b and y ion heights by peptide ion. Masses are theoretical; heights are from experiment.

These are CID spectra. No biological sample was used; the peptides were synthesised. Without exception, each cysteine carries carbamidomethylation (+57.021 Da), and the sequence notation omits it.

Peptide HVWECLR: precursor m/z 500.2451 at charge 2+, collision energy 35
175.119, int 1 y1
237.135, int 35 b2
288.203, int 1 y2
289.142, int 1 y4^2
356.647, int 1 b5^2
382.181, int 1 y5^2
413.189, int 1 b6^2
423.214, int 3 b3
431.716, int 1 y6^2
448.234, int 4 y3
552.257, int 2 b4
577.276, int 9 y4
712.287, int 1 b5
763.356, int 100 y5
825.371, int 1 b6
862.424, int 17 y6

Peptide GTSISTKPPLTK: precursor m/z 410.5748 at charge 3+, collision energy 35
147.113, int 2 y1
159.076, int 12 b2
181.126, int 1 y3^2
246.108, int 1 b3
248.160, int 1 y2
278.179, int 9 y5^2
338.187, int 2 b7^2
342.226, int 2 y6^2
359.193, int 3 b4
361.245, int 2 y3
435.240, int 1 b9^2
436.266, int 21 y8^2
446.225, int 1 b5
458.297, int 2 y4
492.808, int 8 y9^2
536.324, int 100 y10^2
542.306, int 2 b11^2
547.272, int 1 b6
555.350, int 10 y5
586.848, int 1 y11^2
675.367, int 1 b7
683.445, int 1 y6
772.420, int 1 b8
784.493, int 1 y7
871.525, int 1 y8

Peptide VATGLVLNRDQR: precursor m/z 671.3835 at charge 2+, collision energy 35
272.160, int 1 b3
303.178, int 58 y2
329.182, int 1 b4
401.220, int 1 y6^2
418.204, int 1 y3
442.266, int 1 b5
450.754, int 1 y7^2
520.298, int 1 b10^2
535.807, int 1 y9^2
541.334, int 1 b6
574.306, int 1 y4
584.328, int 1 b11^2
586.331, int 1 y10^2
621.849, int 1 y11^2
654.419, int 2 b7
688.349, int 1 y5
768.461, int 1 b8
801.433, int 1 y6
900.501, int 1 y7
924.562, int 2 b9
1013.585, int 1 y8
1039.589, int 100 b10
1070.607, int 1 y9
1167.648, int 3 b11

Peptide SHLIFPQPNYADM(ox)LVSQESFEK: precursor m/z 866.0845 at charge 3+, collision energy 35
255.632, int 1 y4^2
276.155, int 3 y2
299.671, int 1 b5^2
320.153, int 1 y5^2
338.182, int 11 b3
348.197, int 1 b6^2
384.182, int 1 y6^2
412.227, int 2 b7^2
423.224, int 10 y3
451.266, int 10 b4
477.232, int 1 y8^2
510.256, int 21 y4
533.774, int 1 y9^2
598.335, int 28 b5
599.306, int 18 b10^2
607.292, int 3 y10^2
634.825, int 10 b11^2
639.298, int 18 y5
664.806, int 2 y11^2
692.338, int 4 b12^2
695.388, int 6 b6
700.324, int 5 y12^2
765.856, int 30 b13^2
767.357, int 19 y6
781.856, int 9 y13^2
822.398, int 67 b14^2
823.446, int 59 b7
838.877, int 10 y14^2
854.389, int 100 y7
871.932, int 4 b15^2
887.404, int 62 y15^2
915.448, int 22 b16^2
920.499, int 6 b8
951.433, int 4 y16^2
953.457, int 49 y8
979.477, int 19 b17^2
999.959, int 53 y17^2
1034.542, int 11 b9
1043.999, int 43 b18^2
1066.542, int 14 y9
1073.494, int 33 y18^2
1087.515, int 31 b19^2
1130.036, int 8 y19^2
1161.049, int 25 b20^2
1186.578, int 5 y20^2
1197.605, int 6 b10
1213.577, int 6 y10
1225.570, int 45 b21^2
1268.642, int 6 b11
1328.604, int 14 y11
1383.669, int 3 b12
1399.641, int 9 y12
1530.705, int 1 b13
1562.704, int 3 y13
1643.789, int 1 b14
1676.747, int 1 y14
1742.857, int 1 b15
1773.800, int 1 y15
1829.889, int 1 b16

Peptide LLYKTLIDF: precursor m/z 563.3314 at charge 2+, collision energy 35
166.086, int 6 y1
227.175, int 25 b2
281.113, int 38 y2
310.194, int 1 b5^2
390.239, int 5 b3
394.197, int 9 y3
423.278, int 1 b7^2
450.247, int 2 y7^2
480.792, int 23 b8^2
507.281, int 4 y4
518.334, int 4 b4
608.329, int 5 y5
619.381, int 4 b5
732.465, int 18 b6
736.424, int 9 y6
845.549, int 63 b7
899.487, int 100 y7
960.576, int 34 b8
1012.571, int 3 y8

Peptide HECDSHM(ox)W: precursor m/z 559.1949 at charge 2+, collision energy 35
205.097, int 2 y1
267.109, int 13 b2
315.103, int 1 b5^2
346.129, int 1 y5^2
352.133, int 26 y2
383.632, int 38 b6^2
426.144, int 2 y6^2
427.139, int 2 b3
457.150, int 100 b7^2
489.191, int 4 y3
490.665, int 2 y7^2
542.166, int 49 b4
576.224, int 20 y4
629.198, int 5 b5
691.250, int 3 y5
766.257, int 33 b6
851.281, int 21 y6
913.293, int 2 b7
980.324, int 12 y7

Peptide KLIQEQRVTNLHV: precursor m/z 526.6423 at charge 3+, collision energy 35
178.139, int 1 b3^2
242.168, int 2 b4^2
242.186, int 2 b2
255.145, int 10 y2
292.164, int 1 y5^2
355.270, int 3 b3
368.229, int 1 y3
419.748, int 1 y7^2
448.769, int 2 b7^2
482.272, int 30 y4
483.778, int 50 y8^2
498.303, int 3 b8^2
548.299, int 5 y9^2
548.827, int 5 b9^2
583.320, int 3 y5
605.849, int 7 b10^2
612.328, int 28 y10^2
612.372, int 28 b5
662.391, int 100 b11^2
668.870, int 78 y11^2
682.388, int 2 y6
725.412, int 97 y12^2
730.920, int 30 b12^2
740.430, int 10 b6
838.489, int 1 y7
896.531, int 1 b7
966.548, int 1 y8
995.600, int 1 b8
1095.591, int 1 y9
1096.647, int 1 b9
1223.649, int 1 y10
1323.774, int 1 b11

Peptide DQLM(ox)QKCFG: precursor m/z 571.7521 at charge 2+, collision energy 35
223.108, int 20 y2
244.093, int 20 b2
256.120, int 4 y4^2
320.150, int 1 y5^2
357.177, int 21 b3
380.687, int 6 b6^2
383.138, int 19 y3
393.667, int 13 y6^2
450.209, int 13 y7^2
460.702, int 21 b7^2
504.212, int 19 b4
511.233, int 36 y4
514.239, int 24 y8^2
534.236, int 100 b8^2
632.271, int 13 b5
639.292, int 22 y5
760.366, int 13 b6
786.327, int 55 y6
899.411, int 25 y7
920.396, int 45 b7
1027.470, int 1 y8
1067.465, int 1 b8

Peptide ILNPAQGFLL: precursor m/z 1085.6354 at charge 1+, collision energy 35
341.218, int 1 b3
392.254, int 1 y3
438.271, int 1 b4
449.276, int 1 y4
509.308, int 1 b5
577.334, int 11 y5
637.367, int 14 b6
648.372, int 1 y6
694.388, int 8 b7
745.424, int 64 y7
841.457, int 61 b8
859.467, int 26 y8
954.541, int 100 b9
972.551, int 1 y9

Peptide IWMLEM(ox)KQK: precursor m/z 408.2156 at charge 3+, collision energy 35
147.113, int 1 y1
275.655, int 7 y4^2
300.171, int 15 b2
340.176, int 1 y5^2
396.718, int 6 y6^2
431.211, int 3 b3
462.238, int 100 y7^2
538.767, int 1 b8^2
544.295, int 1 b4
550.302, int 1 y4
555.278, int 78 y8^2
673.338, int 1 b5
679.344, int 1 y5
792.428, int 1 y6
820.373, int 1 b6
923.469, int 1 y7
948.468, int 1 b7

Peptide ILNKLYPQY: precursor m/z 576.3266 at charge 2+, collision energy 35
182.081, int 2 y1
227.175, int 7 b2
235.160, int 1 b4^2
310.140, int 3 y2
341.218, int 2 b3
373.234, int 1 b6^2
406.221, int 1 y6^2
407.193, int 88 y3
421.760, int 1 b7^2
463.243, int 1 y7^2
469.313, int 7 b4
485.790, int 30 b8^2
519.785, int 2 y8^2
570.256, int 9 y4
582.397, int 4 b5
683.340, int 2 y5
745.461, int 100 b6
811.435, int 3 y6
842.513, int 3 b7
925.478, int 25 y7
970.572, int 9 b8
1038.562, int 1 y8